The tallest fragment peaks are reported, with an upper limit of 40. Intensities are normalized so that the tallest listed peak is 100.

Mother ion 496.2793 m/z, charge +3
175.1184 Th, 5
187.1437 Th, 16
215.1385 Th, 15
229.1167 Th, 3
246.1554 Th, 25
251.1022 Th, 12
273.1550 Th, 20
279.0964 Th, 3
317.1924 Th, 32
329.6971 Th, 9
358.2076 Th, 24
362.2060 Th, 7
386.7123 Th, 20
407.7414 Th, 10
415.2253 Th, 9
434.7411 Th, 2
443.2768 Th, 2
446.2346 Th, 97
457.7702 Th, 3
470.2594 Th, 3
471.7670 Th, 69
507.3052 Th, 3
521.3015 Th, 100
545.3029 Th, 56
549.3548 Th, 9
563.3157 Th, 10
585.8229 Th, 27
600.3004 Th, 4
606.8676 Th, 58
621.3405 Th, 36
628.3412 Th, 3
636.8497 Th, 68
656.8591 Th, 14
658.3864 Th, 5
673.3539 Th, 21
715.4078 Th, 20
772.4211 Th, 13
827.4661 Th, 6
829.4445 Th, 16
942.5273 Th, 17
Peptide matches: {"TLFPDVVGLVEAAR": "99%"}
Modified residues: none
Chemical formula: C68H111N17O20
Monoisotopic mass: 1485.8191 Da
Precursor error: -2.1 ppm
Explained intensity: 56%
Bond coverage: 10 of 13
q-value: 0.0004
Order taken from the database: T1-L2, P4-V6
Peaks accounted for:
175.1184 Th, 5 y1
187.1437 Th, 16 a2
215.1385 Th, 15 b2
229.1167 Th, 3 VE internal
246.1554 Th, 25 y2
251.1022 Th, 12 ?
273.1550 Th, 20 y5²⁺
279.0964 Th, 3 ?
317.1924 Th, 32 y3
329.6971 Th, 9 y6²⁺
358.2076 Th, 24 y7²⁺
362.2060 Th, 7 b3
386.7123 Th, 20 ?
407.7414 Th, 10 y8²⁺
415.2253 Th, 9 ?
434.7411 Th, 2 ?
443.2768 Th, 2 ?
446.2346 Th, 97 y4
457.7702 Th, 3 ?
470.2594 Th, 3 ?
471.7670 Th, 69 ?
507.3052 Th, 3 ?
521.3015 Th, 100 ?
545.3029 Th, 56 y5
549.3548 Th, 9 ?
563.3157 Th, 10 y11²⁺
585.8229 Th, 27 ?
600.3004 Th, 4 ?
606.8676 Th, 58 ?
621.3405 Th, 36 ?
628.3412 Th, 3 y12-NH3²⁺
636.8497 Th, 68 y12²⁺
656.8591 Th, 14 ?
658.3864 Th, 5 y6
673.3539 Th, 21 b6
715.4078 Th, 20 y7
772.4211 Th, 13 b7
827.4661 Th, 6 ?
829.4445 Th, 16 b8
942.5273 Th, 17 b9

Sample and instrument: Digestion: trypsin. The peptide ions were fragmented by CID; the mass spectrometer was LTQ Orbitrap Velos.